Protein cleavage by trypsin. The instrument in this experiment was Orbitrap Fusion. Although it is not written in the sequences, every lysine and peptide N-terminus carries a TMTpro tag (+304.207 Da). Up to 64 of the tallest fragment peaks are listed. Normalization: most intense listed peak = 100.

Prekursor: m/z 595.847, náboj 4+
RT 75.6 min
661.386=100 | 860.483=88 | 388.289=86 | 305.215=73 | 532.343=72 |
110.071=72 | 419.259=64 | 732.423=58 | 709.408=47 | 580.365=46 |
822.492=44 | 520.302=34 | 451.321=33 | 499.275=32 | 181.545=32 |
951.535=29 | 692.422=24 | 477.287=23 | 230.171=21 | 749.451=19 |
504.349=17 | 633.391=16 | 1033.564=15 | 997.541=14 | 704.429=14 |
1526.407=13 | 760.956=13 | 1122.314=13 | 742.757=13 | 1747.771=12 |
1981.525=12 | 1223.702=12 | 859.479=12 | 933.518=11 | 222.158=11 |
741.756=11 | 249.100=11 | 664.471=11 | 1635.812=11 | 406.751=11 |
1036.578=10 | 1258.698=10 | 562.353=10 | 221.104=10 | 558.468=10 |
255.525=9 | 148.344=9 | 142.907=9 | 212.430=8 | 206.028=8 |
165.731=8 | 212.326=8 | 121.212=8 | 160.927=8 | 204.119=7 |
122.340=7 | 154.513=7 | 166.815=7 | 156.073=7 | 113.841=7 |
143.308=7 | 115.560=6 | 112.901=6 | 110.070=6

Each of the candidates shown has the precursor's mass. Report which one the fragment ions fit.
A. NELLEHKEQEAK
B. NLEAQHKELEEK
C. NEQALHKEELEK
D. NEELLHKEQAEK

Answer: B

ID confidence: confident, 99%
Peaks accounted for: y(1) = 451.321, y(2) = 580.365, y(3) = 709.408, y(4) = 822.492, y(5) = 951.535, y(6) 2+ = 692.422, y(7) 2+ = 760.956, b(1) = 419.259, b(2) = 532.343, b(3) = 661.386, b(4) = 732.423, b(5) = 860.483, b(6) = 997.541, b(6) 2+ = 499.275, b(7) 3+ = 477.287, b(8) 3+ = 520.302, y(2)-H2O = 562.353, y(5)-H2O = 933.518, a(2) = 504.349, a(3) = 633.391, a(4) = 704.429, imm H = 110.071, intact tag = 305.215